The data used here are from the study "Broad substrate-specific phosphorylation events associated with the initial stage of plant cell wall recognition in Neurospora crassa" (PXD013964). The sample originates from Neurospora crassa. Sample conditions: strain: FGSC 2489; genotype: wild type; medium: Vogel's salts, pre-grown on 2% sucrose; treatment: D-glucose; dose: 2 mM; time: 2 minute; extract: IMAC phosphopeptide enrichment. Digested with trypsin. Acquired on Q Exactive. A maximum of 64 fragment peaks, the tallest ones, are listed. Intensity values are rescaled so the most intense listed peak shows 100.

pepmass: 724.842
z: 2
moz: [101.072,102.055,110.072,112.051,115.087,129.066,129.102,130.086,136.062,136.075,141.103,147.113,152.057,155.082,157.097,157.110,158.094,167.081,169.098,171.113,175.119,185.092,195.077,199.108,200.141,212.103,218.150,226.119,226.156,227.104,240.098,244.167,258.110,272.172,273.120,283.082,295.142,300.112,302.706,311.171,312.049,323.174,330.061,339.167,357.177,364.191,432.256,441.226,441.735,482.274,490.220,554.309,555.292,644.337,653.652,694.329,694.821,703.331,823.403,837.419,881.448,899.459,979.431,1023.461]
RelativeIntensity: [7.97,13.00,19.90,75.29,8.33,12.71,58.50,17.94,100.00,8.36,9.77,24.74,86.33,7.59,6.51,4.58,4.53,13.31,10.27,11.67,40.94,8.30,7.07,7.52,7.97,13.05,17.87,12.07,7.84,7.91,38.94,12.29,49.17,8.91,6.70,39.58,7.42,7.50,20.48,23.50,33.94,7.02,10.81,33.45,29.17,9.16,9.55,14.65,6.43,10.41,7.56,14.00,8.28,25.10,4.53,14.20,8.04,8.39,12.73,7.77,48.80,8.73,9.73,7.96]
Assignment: EQVIPGT(ph)PDKER
Probability correct: 99%
Elemental formula: C58H98N17O24P | Calculated mass: 1447.6708 Da | Intensity explained: 29% | Bond coverage: 6 of 11 | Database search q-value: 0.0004 | Source protein: Postreplication repair E3 ubiquitin-protein ligase rad18 (uvs-2, P33288) | Protein positions: 461-472
Peak annotations:
mz,ion
101.072,imm. Q
102.055,a1
157.110,y1-H2O
158.094,y1-NH3
175.119,y1
240.098,b2-H2O
258.110,b2
339.167,b3-H2O
357.177,b3
364.191,y6-H3PO4 2+
432.256,y3
441.226,y8-H3PO4 2+
490.220,y8 2+
644.337,y5
881.448,y8-H3PO4
979.431,y8